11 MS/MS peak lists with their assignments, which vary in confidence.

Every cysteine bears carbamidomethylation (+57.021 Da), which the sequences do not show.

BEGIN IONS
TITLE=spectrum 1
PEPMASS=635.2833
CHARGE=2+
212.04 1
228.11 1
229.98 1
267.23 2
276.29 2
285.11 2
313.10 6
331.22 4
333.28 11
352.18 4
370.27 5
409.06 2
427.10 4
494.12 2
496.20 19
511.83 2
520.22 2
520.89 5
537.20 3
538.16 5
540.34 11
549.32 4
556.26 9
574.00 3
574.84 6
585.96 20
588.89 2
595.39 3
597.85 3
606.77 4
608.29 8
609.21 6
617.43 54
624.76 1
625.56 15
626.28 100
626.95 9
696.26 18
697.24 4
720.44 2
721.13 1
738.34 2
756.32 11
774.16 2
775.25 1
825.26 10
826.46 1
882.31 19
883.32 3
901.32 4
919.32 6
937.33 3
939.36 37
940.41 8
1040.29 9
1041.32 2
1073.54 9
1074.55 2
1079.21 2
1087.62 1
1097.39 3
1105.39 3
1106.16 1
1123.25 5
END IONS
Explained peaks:
* 313.10 = y5(2+)
* 370.27 = b3-H2O
* 496.20 = y4
* 556.26 = b5-H2O
* 574.00 = b5
* 608.29 = y5-NH3
* 626.28 = prec-H2O(2+)
* 696.26 = y6
* 697.24 = y6 isotope
* 756.32 = b7-H2O
* 774.16 = b7
* 775.25 = b7 isotope
* 882.31 = y8
* 883.32 = y8 isotope
* 1105.39 = b10-H2O
* 1123.25 = b10
Best match: NICEGAEAMFK (weak, 55%)

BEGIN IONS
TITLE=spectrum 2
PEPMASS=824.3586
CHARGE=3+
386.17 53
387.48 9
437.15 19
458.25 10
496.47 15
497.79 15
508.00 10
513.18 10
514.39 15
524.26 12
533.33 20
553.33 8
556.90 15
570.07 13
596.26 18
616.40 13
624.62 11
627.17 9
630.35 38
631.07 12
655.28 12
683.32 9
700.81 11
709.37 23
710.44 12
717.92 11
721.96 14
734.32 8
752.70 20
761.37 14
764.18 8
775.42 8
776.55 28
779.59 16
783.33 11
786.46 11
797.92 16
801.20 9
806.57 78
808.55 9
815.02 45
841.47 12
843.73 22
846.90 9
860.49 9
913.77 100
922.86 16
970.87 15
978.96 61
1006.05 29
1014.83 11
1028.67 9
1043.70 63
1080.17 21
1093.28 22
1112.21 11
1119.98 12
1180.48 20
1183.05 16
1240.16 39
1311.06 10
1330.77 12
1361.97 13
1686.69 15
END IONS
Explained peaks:
* 386.17 = y4
* 514.39 = y5
* 627.17 = y6
* 764.18 = b14(2+)
* 775.42 = b7
* 843.73 = b15(2+)
* 913.77 = b17-H2O(2+)
* 922.86 = b17(2+)
* 978.96 = y18-H2O(2+) or b18(2+)
* 1043.70 = b19(2+)
* 1080.17 = y20(2+)
* 1093.28 = b10
* 1180.48 = b11
* 1686.69 = b15
Best match: LQAALDYACSSCADCSAIQPGGR (very strong, 99%)
Modified residues: only the fixed ones
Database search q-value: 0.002

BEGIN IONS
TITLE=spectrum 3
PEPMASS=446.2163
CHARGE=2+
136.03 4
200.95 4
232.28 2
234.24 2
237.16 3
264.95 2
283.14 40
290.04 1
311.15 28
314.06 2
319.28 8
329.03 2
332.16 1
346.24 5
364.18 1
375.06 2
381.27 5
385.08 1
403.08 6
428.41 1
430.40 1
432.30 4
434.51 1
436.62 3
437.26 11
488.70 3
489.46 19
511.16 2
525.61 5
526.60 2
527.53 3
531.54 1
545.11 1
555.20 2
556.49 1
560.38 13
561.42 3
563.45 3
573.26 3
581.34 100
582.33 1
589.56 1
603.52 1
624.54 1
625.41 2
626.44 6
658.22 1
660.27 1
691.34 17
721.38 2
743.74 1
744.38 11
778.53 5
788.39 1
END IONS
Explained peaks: no ion series assigned
Best match: unknown

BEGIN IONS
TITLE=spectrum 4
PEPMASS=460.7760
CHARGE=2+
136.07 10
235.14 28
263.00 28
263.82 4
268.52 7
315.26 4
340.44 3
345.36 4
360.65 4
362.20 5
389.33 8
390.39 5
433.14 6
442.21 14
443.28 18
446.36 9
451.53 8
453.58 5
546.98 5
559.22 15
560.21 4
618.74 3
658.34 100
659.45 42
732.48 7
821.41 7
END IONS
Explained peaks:
* 136.07 = immonium Y
* 235.14 = a2
* 263.00 = b2
* 362.20 = b3
* 446.36 = y4
* 559.22 = y5
* 560.21 = y5 isotope
* 658.34 = y6
* 659.45 = y6 isotope
* 821.41 = y7
Best match: VYVLDALK (strong, 90%)
Modified residues: none
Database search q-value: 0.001

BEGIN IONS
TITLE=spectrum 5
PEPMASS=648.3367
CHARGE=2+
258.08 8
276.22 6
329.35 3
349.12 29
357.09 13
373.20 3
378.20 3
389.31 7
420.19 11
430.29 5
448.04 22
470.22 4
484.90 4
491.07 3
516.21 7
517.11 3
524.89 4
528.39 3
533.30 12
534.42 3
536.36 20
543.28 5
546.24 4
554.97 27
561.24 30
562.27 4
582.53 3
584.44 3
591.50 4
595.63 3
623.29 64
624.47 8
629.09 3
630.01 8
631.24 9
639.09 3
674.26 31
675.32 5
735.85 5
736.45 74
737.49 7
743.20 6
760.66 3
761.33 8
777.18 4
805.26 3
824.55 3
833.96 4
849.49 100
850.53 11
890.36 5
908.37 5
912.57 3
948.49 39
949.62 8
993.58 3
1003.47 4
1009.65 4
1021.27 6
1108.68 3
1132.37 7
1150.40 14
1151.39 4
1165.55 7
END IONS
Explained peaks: no ion series assigned
Best match: no confident match

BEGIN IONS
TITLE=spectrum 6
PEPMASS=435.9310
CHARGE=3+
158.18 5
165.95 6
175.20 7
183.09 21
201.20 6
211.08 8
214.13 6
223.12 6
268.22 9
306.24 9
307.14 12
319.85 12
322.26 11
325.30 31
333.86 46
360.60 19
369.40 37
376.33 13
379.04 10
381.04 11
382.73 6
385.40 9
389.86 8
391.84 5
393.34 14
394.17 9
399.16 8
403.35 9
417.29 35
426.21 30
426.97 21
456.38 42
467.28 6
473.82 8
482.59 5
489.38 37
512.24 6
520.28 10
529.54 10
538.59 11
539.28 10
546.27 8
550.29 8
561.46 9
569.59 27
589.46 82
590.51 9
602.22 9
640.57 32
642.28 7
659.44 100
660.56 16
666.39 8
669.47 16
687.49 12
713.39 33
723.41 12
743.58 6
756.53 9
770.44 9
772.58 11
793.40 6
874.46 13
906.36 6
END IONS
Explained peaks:
* 175.20 = y1
* 333.86 = b6(2+)
* 369.40 = b7(2+)
* 385.40 = y3
* 426.21 = b8(2+)
* 456.38 = y4
* 529.54 = b5
* 569.59 = y5
* 589.46 = y11(2+)
* 640.57 = y6
* 666.39 = b6
* 874.46 = y8
Best match: KGFVPHAIALPR (strong, 95%)
Modified residues: none
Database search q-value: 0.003

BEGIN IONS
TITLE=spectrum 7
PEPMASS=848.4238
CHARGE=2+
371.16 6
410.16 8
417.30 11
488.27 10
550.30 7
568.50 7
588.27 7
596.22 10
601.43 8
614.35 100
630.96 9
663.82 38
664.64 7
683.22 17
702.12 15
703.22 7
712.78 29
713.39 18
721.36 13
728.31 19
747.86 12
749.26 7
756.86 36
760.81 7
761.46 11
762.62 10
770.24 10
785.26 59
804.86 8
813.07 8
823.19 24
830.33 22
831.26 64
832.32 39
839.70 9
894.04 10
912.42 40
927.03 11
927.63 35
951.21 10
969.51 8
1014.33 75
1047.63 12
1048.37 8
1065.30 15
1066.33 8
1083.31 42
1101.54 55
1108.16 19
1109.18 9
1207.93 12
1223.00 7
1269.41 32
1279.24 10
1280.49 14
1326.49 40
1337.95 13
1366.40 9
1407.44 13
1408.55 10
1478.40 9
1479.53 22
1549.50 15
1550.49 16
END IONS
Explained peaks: no ion series assigned
Best match: none found

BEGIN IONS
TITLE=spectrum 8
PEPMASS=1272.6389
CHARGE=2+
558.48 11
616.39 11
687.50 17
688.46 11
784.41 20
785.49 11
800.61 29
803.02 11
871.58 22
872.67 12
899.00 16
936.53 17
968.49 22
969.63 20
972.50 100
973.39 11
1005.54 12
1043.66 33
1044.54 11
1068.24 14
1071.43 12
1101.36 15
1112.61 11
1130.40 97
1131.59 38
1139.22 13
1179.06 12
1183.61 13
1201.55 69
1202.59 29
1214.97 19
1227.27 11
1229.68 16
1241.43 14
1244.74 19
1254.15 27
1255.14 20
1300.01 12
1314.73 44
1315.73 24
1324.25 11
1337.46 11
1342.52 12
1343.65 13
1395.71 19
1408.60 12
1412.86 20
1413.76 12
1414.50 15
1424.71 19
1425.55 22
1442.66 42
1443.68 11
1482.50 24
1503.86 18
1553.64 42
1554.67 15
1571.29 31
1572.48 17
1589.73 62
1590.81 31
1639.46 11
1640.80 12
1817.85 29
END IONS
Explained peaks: no ion series assigned
Best match: no reliable match

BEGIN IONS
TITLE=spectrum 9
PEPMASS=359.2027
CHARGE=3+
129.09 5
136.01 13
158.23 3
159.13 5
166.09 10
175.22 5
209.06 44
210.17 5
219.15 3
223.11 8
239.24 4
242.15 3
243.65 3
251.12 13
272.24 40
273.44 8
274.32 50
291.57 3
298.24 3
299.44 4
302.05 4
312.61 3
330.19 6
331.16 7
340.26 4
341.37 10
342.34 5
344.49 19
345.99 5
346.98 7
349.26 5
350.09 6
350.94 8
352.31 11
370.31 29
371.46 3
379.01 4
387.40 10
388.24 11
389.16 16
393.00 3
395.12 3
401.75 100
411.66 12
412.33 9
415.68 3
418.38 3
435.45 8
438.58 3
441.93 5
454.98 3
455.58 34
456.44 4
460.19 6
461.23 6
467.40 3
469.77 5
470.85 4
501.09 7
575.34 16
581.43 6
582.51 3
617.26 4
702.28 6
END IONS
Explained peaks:
* 159.13 = immonium W
* 175.22 = y1
* 223.11 = a2
* 251.12 = b2 or b4(2+)
* 274.32 = y2
* 344.49 = b5(2+)
* 370.31 = b3-H2O
* 371.46 = b3-H2O isotope
* 388.24 = b3
* 389.16 = y3
* 401.75 = b6(2+)
* 575.34 = y4
Best match: HIHLWDVR (strong, 90%)
Modified residues: none

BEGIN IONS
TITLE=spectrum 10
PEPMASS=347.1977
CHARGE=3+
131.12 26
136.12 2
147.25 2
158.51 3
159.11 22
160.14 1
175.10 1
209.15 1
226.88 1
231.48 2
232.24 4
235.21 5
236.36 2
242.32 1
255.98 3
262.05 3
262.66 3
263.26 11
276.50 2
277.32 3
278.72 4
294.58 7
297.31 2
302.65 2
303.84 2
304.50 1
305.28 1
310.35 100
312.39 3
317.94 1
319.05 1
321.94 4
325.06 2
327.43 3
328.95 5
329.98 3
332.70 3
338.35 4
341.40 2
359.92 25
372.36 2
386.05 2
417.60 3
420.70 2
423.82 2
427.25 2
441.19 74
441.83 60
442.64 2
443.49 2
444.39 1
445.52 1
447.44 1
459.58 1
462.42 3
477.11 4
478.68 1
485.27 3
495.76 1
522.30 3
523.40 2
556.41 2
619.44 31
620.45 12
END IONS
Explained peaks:
* 131.12 = a2
* 136.12 = immonium Y
* 159.11 = b2
* 310.35 = y5(2+)
* 359.92 = y6(2+)
* 441.19 = y7(2+)
* 522.30 = y4
* 619.44 = y5
* 620.45 = y5 isotope
Best match: SAYVPPHLR (strong, 90%)
Modified residues: none
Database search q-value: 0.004

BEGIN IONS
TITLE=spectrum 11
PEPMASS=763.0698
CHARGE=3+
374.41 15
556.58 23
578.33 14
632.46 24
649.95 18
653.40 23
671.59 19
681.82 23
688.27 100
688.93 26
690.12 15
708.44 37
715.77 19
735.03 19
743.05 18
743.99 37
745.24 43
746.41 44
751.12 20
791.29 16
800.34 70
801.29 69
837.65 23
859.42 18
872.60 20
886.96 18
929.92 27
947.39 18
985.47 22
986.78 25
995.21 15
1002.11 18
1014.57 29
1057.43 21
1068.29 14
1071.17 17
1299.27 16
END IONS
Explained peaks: no ion series assigned
Best match: no reliable match

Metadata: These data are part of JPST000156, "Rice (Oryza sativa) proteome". The sample was prepared from Oryza sativa. Peptides were produced with trypsin as the protease. Measurements were performed with LTQ Orbitrap as the instrument. Low-resolution MS/MS; allow 0.5 m/z on fragment masses.